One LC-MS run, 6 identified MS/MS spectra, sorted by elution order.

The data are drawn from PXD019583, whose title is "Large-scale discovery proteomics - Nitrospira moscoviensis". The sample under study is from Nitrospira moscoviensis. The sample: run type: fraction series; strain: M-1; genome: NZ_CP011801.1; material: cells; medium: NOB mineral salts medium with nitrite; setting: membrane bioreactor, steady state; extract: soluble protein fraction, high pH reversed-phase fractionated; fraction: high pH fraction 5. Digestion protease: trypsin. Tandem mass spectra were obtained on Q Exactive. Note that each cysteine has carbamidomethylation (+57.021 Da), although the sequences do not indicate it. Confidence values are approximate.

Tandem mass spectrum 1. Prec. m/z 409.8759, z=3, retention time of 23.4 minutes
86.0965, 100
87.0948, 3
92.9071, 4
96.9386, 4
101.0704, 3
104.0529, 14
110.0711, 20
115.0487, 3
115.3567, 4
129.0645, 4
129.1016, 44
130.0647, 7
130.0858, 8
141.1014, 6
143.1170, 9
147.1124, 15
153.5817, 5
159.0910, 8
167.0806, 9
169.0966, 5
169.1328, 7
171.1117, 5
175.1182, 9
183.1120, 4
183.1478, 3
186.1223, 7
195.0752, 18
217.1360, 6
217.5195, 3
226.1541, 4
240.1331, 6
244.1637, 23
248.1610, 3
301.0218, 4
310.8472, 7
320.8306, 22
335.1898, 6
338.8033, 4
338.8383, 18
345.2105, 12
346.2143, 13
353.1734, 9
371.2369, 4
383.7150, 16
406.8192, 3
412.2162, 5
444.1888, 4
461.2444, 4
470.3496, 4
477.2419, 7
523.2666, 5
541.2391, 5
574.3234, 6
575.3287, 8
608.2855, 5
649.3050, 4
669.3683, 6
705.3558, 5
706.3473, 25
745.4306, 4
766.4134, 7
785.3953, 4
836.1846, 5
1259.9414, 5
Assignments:
- 147.1124: y(1) +K
- 244.1637: y(2) +P
- 669.3683: y(6)
- 335.1898: y(6)++
- 766.4134: y(7) +P
- 383.7150: y(7)++
- 129.1016: y(1)-H2O
- 130.0858: y(1)-NH3
- 226.1541: y(2)-H2O
- 444.1888: b(4)-H2O
- 541.2391: b(5)-H2O
- 104.0529: imm(M)
- 159.0910: imm(W)
What it could be:
* EM[+15.9949]GKPPAAWPK (0.90)

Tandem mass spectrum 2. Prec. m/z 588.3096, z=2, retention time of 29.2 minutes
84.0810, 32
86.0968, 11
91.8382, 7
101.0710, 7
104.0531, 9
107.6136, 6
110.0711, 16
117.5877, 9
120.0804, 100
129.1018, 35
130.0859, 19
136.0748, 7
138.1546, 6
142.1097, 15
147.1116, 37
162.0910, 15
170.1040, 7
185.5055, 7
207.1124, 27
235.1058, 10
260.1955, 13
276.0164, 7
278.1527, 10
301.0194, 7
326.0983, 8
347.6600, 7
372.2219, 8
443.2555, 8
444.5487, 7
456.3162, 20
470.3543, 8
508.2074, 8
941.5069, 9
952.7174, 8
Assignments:
- 147.1116: y(1) +K
- 260.1955: y(2) +L
- 456.3162: y(4) +PV
- 941.5069: y(9)
- 235.1058: b(2) +FS
- 129.1018: y(1)-H2O
- 130.0859: y(1)-NH3
- 207.1124: a(2)
- 84.0810: imm(K-NH3)
- 86.0968: imm(L/I)
- 110.0711: imm(H)
- 120.0804: imm(F)
- 136.0748: imm(Y)
What it could be:
* FSGGAYHPVLK (0.90)

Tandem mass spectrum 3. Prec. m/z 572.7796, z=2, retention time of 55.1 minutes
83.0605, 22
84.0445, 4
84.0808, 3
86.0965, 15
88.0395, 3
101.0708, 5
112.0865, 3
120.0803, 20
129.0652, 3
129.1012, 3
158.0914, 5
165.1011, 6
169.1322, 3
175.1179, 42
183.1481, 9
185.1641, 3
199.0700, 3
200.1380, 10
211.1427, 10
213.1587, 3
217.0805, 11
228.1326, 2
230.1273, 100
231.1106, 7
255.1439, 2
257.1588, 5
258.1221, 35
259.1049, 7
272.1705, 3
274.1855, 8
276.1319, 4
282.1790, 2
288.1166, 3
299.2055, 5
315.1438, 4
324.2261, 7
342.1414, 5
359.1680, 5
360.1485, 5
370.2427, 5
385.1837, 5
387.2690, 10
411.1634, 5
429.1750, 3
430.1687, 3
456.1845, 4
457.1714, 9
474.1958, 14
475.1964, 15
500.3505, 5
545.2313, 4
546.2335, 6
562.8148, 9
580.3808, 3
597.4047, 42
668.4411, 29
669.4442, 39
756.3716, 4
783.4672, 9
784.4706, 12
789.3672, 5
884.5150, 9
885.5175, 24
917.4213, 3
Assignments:
- 175.1179: y(1) +R
- 272.1705: y(2) +P
- 789.3672: y(6)
- 917.4213: y(7) +Q
- 228.1326: b(2) +NL
- 158.0914: y(1)-NH3
- 255.1439: y(2)-NH3
- 200.1380: a(2)
- 84.0445: imm(E-H2O)
- 86.0965: imm(L/I)
- 101.0708: imm(Q)
- 112.0865: imm(R-NH3)
What it could be:
* NLQAEWMPR (0.90)

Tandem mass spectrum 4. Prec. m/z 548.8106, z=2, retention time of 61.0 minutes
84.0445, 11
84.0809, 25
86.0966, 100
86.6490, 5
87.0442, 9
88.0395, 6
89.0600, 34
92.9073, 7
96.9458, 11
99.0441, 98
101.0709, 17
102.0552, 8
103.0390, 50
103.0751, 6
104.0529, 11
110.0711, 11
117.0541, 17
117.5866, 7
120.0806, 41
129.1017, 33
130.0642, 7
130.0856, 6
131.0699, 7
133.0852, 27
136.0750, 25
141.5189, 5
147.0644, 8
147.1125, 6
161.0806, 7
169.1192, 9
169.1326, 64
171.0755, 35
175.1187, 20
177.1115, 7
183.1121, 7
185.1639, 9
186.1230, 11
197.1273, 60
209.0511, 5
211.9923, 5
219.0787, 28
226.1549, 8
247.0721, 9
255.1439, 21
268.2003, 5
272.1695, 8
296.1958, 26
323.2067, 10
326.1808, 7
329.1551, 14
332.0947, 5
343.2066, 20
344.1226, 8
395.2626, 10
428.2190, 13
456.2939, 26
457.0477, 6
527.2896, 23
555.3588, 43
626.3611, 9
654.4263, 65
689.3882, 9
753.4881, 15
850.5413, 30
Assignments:
- 175.1187: y(1) +R
- 272.1695: y(2) +P
- 343.2066: y(3) +A
- 456.2939: y(4) +L
- 555.3588: y(5) +V
- 654.4263: y(6) +V
- 753.4881: y(7) +V
- 850.5413: y(8) +P
- 247.0721: b(2) +DM
- 344.1226: b(3) +P
- 255.1439: y(2)-NH3
- 326.1808: y(3)-NH3
- 88.0395: a(1)
- 219.0787: a(2)
- 296.1958: internal PVV
- 395.2626: internal PVVV
- 86.0966: imm(L/I)
- 104.0529: imm(M)
What it could be:
* DMPVVVLAPR (0.99)

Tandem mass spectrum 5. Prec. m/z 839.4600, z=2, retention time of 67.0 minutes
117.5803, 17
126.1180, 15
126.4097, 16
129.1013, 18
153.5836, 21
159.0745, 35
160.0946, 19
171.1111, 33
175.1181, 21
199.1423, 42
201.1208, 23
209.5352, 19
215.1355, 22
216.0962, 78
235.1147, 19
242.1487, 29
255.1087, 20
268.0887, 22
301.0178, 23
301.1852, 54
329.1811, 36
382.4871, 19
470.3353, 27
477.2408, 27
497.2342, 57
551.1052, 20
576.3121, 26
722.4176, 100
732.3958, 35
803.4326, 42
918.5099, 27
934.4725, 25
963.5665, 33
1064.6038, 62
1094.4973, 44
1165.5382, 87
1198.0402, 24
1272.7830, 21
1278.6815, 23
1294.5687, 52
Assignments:
- 722.4176: y(6)
- 963.5665: y(9) +GAL
- 1064.6038: y(10) +T
- 1278.6815: y(12) +DV
- 159.0745: b(2) +TG
- 216.0962: b(3) +G
- 329.1811: b(4) +L
- 129.1013: y(1)-H2O
- 497.2342: b(6)-H2O
- 301.1852: a(4)
- 242.1487: internal GLA
- 477.2408: internal LPHE
- 576.3121: internal PHELV
What it could be:
* TGGLADVTGALPHELVK (0.90)

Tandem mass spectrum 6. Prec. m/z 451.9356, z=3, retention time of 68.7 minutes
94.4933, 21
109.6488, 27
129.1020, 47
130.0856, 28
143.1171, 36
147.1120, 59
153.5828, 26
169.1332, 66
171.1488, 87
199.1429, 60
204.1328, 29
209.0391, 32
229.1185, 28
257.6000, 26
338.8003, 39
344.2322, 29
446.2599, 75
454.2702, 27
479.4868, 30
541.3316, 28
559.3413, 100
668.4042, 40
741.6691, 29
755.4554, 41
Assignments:
- 147.1120: y(1) +K
- 446.2599: y(4) +GLE
- 559.3413: y(5) +L
- 755.4554: y(7) +PV
- 199.1429: b(2) +VV
- 129.1020: y(1)-H2O
- 130.0856: y(1)-NH3
- 541.3316: y(5)-H2O
- 171.1488: a(2)
- 229.1185: internal LD
What it could be:
* VVLDATPVLGLEK (0.90)